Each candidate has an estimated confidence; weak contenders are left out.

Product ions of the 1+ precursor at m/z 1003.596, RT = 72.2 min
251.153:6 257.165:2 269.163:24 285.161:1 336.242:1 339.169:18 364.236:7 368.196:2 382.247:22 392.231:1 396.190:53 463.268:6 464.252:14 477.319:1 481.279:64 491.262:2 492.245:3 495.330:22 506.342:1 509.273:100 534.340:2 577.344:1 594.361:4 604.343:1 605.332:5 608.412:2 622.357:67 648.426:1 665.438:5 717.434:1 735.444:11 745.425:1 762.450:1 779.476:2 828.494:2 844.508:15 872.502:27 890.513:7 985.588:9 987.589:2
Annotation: {"y(2)": 269.163, "y(3)": 382.247, "y(4)": 495.330, "y(5)": 608.412, "y(6)": 665.438, "y(7)": 779.476, "b(3)": 339.169, "b(4)": 396.190, "b(5)": 509.273, "b(6)": 622.357, "b(7)": 735.444, "b(8)": 872.502, "y(2)-H2O": 251.153, "y(3)-H2O": 364.236, "y(4)-H2O": 477.319, "y(7)-NH3": 762.450, "b(5)-H2O": 491.262, "b(5)-NH3": 492.245, "b(6)-H2O": 604.343, "b(6)-NH3": 605.332, "b(7)-H2O": 717.434, "a(4)": 368.196, "a(5)": 481.279, "a(6)": 594.361, "a(8)": 844.508, "precursor-H2O": 985.588, "int(LNG)": 285.161}
Candidate sequences:
  (-17.03)-QLNGILLHL (99%)
Mods: cyclisation to pyroglutamate on the N-terminus; Chemical formula: C47H78N12O12; Theoretical neutral mass: 1002.5862 Da; Intensity explained: 92%; Backbone bonds with an ion: 7 of 8; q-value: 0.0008; Organism: Homo sapiens; Neutral mass: 1002.589 Da; Order taken from the database: Q1-L2

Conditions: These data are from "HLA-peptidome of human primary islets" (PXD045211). The sample under study is from Homo sapiens. Sample conditions: material: pancreatic islets; clinical group: non-diabetic donor; treatment: none (untreated); extract: HLA class I-bound peptides (W6/32 immunoprecipitation). Peptides analyzed as is, no protease digest. For these measurements the instrument was timsTOF SCP.